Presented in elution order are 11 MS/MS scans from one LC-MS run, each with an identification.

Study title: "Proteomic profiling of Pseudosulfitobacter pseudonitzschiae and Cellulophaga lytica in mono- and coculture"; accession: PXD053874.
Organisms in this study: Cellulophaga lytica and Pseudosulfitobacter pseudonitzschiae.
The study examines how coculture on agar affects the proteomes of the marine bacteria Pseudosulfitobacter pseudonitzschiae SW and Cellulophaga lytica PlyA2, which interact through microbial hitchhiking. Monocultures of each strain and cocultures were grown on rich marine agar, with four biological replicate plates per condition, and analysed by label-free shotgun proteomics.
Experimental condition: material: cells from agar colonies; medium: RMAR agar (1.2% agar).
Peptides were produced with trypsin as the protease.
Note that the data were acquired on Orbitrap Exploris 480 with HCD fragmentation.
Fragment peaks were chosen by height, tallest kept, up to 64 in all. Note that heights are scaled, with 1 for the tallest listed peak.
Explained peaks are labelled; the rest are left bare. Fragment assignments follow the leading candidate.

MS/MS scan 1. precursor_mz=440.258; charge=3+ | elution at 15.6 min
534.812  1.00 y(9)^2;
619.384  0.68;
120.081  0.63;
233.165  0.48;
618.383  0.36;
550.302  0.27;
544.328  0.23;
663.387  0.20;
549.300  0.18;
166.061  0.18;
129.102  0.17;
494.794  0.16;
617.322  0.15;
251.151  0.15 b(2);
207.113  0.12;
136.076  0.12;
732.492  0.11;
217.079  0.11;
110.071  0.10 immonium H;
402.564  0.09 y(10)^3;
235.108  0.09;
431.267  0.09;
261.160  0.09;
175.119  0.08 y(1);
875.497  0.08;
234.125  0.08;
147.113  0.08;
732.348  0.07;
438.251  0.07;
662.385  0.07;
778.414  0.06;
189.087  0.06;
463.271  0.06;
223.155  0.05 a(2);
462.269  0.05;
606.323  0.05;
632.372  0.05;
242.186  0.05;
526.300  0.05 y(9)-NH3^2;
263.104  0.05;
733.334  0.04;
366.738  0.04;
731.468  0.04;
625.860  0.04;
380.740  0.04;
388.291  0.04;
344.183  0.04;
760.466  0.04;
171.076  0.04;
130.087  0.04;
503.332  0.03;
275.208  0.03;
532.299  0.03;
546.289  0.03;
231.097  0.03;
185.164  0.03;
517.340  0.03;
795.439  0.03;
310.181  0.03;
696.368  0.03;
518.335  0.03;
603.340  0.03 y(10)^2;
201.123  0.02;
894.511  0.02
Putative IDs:
- IHPARIEEVVR - very likely
Formula: C58H99N19O16

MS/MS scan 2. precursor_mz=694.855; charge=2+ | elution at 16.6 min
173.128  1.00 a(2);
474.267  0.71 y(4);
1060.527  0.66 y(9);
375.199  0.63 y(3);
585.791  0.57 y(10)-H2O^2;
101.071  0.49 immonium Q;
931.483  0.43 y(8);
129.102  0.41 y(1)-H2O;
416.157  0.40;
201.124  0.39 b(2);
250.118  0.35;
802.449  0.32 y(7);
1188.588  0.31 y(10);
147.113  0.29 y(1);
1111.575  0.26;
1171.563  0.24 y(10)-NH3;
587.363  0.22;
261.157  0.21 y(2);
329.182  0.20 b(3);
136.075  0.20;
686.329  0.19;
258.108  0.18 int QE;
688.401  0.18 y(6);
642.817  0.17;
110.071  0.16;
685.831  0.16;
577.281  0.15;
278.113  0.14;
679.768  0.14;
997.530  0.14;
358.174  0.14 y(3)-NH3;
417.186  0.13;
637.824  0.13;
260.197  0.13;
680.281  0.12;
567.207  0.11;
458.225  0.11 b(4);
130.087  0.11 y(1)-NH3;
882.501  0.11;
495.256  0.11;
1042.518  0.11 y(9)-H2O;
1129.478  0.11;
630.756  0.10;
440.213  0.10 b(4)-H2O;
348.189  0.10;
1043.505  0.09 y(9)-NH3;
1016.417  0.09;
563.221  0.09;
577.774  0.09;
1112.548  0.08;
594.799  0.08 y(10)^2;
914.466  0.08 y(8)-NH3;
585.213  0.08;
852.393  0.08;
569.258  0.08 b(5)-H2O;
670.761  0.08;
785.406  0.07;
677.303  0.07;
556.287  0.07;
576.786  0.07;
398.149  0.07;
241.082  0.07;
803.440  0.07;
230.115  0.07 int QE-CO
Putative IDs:
- SLQEENTIVNNK - near certain
Formula: C57H97N17O23

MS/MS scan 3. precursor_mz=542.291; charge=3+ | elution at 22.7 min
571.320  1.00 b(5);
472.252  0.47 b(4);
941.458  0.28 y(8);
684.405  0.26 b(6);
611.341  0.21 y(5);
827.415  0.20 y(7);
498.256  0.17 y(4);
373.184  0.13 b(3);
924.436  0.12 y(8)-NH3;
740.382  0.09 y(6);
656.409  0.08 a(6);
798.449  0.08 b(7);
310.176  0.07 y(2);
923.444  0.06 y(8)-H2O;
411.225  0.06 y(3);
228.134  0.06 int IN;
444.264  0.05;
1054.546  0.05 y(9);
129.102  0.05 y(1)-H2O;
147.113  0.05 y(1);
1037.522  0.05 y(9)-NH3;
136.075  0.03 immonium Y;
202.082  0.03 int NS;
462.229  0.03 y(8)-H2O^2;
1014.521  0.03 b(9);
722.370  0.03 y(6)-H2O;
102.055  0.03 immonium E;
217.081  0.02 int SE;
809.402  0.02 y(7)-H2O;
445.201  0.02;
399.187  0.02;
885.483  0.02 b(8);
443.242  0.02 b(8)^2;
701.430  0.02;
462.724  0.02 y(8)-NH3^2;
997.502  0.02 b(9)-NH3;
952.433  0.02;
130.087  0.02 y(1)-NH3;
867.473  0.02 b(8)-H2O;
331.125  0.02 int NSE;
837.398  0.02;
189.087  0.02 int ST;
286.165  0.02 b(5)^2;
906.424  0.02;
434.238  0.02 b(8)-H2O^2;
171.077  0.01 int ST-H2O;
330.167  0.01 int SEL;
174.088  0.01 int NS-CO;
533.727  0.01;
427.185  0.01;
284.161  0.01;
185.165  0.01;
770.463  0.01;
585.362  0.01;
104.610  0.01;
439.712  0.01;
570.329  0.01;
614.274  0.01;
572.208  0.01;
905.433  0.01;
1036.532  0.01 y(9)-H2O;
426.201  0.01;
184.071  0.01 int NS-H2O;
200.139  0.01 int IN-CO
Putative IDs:
- RSEVVINSELSTYK - near certain
Formula: C70H117N19O25

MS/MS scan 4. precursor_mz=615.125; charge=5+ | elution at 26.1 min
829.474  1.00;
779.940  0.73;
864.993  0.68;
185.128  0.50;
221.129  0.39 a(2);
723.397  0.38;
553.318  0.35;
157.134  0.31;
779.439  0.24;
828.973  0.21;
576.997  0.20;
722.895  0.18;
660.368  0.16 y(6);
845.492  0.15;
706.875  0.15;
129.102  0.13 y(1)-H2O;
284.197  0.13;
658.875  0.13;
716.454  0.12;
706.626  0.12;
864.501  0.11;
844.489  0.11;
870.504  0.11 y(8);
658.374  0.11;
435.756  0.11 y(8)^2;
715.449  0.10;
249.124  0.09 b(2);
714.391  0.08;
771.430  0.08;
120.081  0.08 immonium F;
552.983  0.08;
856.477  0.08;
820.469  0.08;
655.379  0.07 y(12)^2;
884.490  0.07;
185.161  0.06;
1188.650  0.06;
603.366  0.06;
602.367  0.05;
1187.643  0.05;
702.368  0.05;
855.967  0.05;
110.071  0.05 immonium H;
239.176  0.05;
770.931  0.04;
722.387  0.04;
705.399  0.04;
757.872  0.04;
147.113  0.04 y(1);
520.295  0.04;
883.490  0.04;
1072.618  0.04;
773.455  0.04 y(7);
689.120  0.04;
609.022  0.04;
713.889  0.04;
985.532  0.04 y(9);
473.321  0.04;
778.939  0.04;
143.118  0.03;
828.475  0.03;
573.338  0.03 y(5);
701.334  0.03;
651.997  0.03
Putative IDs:
- TFATADHNTPTINQHLPVKDPLSANQLK - very likely
Formula: C135H215N39O43
Another precursor seems to contribute: IAVIEKDNIELERLGK [z=3] - b(2) 185.128, b(3) 284.197, y(4) 473.321, y(5) 602.367, y(6) 715.449, y(7) 844.489, b(8) 883.490

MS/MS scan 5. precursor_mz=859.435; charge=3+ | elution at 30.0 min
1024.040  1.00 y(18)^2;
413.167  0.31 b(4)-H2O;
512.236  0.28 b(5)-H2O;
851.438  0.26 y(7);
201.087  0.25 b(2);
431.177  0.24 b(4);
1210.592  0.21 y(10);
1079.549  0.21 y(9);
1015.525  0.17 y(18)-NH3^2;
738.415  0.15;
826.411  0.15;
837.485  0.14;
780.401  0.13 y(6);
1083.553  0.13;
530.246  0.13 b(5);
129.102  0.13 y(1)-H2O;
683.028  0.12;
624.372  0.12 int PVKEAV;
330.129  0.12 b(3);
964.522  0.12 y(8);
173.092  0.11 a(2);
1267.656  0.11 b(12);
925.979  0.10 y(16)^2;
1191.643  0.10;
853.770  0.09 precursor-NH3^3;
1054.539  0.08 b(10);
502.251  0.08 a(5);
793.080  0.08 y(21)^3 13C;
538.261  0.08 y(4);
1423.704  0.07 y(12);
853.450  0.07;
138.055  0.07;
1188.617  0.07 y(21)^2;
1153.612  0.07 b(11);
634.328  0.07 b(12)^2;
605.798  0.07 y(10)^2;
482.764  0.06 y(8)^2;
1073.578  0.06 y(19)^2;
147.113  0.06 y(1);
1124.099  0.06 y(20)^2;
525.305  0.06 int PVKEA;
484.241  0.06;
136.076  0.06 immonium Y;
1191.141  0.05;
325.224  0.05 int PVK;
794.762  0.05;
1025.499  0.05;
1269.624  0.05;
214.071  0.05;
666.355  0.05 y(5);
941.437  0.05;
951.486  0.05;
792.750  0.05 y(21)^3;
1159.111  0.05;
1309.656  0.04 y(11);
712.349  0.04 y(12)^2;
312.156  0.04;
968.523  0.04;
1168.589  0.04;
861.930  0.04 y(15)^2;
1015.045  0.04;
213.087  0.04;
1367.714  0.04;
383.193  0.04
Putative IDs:
- AEETVPVKEAVNVMDIANKNNYK - very likely
Formula: C111H182N30O38S

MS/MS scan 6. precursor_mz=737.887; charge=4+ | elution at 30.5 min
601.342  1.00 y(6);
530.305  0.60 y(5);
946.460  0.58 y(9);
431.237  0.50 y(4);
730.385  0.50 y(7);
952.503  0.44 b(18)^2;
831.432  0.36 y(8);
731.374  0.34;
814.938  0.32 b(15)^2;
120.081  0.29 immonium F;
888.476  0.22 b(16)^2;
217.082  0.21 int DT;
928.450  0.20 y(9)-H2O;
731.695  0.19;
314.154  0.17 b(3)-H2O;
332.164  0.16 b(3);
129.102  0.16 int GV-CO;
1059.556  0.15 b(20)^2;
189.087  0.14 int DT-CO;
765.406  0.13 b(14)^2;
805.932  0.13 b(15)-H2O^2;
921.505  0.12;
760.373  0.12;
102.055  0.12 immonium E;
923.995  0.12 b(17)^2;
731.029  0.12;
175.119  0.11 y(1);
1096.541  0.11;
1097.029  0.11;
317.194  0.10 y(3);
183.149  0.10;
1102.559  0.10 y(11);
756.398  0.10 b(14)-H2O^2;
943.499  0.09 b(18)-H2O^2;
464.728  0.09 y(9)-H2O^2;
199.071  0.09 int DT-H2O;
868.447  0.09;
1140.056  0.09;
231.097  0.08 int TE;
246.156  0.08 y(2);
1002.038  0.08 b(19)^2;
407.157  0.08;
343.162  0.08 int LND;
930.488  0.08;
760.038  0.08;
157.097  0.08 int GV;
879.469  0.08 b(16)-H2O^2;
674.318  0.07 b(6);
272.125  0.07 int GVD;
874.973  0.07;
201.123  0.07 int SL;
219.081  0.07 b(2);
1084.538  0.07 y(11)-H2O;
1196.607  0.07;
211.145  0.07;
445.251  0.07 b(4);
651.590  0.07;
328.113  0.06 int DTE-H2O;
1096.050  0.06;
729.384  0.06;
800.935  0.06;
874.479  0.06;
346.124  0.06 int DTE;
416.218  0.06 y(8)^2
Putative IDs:
- MSLLNDKKPSNTVTVFAGVDTEAVNAAR - near certain
Formula: C126H210N36O43S

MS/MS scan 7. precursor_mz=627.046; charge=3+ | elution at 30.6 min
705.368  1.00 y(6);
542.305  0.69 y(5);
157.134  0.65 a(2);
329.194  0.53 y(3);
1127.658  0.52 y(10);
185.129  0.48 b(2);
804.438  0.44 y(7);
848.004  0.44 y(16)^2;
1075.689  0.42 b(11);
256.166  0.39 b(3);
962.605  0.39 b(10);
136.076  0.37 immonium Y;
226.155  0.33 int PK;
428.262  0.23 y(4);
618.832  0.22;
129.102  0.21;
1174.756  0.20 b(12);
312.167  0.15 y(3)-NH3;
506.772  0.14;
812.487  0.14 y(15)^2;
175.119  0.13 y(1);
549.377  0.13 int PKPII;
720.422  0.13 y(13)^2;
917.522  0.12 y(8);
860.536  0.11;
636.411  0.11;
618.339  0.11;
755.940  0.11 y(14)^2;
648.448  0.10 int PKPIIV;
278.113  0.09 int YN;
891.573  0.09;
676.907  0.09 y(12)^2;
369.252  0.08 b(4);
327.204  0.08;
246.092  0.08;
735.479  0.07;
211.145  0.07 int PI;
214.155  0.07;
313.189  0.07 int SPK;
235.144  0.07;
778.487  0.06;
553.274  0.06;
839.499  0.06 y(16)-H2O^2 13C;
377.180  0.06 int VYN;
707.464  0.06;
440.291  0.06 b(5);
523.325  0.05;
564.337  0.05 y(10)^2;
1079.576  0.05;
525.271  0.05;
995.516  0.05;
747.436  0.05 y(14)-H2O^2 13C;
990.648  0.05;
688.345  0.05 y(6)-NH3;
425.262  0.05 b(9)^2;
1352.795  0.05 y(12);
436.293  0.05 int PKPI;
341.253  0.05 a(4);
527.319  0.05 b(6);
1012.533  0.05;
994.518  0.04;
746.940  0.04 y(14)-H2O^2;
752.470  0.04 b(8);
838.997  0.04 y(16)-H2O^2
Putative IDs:
- AIALASPKPIIVYNVPGR - near certain
Formula: C88H147N23O22

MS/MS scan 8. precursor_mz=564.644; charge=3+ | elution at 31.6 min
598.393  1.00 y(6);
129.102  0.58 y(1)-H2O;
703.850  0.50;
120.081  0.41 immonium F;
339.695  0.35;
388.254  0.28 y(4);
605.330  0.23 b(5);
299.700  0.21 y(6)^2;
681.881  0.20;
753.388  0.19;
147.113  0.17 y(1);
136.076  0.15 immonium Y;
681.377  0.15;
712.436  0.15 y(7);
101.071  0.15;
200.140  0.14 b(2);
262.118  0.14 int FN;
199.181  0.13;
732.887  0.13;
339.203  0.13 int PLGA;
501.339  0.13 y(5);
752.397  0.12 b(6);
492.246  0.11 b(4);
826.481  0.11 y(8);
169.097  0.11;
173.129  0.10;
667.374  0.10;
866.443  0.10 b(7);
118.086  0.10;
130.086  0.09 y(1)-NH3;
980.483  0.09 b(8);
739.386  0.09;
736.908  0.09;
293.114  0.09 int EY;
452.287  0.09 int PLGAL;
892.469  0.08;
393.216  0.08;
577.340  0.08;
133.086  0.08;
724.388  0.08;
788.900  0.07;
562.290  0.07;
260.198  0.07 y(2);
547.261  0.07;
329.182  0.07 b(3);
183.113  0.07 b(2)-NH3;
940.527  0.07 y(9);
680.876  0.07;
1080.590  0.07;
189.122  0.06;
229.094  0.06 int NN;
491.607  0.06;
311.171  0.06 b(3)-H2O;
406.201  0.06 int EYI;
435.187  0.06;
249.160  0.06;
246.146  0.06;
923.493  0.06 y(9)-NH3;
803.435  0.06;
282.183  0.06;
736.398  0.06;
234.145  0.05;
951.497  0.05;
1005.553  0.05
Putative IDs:
- AKEYIFNNNPLGALK - near certain
Formula: C78H122N20O22

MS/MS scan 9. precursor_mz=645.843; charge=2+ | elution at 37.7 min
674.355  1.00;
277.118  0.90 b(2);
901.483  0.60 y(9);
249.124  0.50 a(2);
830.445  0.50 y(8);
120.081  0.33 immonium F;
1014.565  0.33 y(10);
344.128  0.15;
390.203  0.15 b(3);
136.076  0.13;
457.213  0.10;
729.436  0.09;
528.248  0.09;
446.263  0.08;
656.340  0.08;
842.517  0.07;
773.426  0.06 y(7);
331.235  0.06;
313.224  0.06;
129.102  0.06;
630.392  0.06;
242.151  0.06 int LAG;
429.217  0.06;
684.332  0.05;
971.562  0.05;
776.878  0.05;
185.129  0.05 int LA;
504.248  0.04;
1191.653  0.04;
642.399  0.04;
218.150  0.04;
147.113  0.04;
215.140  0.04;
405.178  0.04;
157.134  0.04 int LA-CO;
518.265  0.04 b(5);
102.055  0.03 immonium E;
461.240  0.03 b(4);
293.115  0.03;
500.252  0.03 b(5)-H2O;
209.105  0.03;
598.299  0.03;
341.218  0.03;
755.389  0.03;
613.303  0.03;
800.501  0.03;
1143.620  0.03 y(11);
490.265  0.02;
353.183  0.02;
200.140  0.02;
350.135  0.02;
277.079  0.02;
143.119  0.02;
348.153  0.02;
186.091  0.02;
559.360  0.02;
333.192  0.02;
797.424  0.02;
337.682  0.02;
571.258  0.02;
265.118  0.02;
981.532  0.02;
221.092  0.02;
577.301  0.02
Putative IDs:
- FELAGTPTDIAR - very likely
Formula: C57H91N15O19

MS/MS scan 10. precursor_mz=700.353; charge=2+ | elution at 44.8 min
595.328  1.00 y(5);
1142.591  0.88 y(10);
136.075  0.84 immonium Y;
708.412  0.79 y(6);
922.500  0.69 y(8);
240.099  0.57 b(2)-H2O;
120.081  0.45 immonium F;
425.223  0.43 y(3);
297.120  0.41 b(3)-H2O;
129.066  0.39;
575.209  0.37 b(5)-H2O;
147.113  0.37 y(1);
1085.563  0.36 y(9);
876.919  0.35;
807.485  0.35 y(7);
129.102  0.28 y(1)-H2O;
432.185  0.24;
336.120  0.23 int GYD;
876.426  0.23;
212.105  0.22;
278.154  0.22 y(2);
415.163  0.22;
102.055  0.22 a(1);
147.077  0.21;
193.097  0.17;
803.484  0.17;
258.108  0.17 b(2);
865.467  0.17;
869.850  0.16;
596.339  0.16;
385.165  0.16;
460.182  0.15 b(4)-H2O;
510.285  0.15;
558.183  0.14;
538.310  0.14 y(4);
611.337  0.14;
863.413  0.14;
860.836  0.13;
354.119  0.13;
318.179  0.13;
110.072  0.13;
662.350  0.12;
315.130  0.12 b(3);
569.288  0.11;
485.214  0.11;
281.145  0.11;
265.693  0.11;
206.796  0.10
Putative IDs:
- EQGYDVIGLFMK - near certain
Formula: C64H98N14O19S

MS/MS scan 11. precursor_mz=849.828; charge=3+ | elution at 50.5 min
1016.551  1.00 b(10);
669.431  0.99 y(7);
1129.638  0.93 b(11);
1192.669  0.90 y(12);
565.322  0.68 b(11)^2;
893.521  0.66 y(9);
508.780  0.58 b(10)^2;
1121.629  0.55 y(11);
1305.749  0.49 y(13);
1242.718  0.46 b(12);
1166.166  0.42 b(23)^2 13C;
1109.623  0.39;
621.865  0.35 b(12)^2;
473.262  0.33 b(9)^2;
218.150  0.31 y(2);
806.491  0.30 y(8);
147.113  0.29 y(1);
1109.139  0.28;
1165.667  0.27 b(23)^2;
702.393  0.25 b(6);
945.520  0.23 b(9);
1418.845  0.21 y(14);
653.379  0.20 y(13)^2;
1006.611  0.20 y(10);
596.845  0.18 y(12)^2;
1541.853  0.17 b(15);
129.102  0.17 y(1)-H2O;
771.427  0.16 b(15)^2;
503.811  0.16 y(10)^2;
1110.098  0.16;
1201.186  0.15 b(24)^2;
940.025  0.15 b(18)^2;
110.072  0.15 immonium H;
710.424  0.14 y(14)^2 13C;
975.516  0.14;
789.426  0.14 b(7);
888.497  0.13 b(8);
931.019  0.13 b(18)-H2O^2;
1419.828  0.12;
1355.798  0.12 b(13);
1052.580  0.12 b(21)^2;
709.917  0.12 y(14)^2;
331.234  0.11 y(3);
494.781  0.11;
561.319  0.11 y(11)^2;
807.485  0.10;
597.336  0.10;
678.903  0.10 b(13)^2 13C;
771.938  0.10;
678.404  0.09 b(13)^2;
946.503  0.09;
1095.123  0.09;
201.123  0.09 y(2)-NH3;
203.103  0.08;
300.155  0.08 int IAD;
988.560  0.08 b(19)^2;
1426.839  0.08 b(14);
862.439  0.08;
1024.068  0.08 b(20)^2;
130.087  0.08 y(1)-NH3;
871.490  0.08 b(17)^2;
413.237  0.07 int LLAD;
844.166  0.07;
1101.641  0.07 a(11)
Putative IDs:
- FRVIADSVGALLLADISHPAGLIAK - near certain
Formula: C117H195N31O32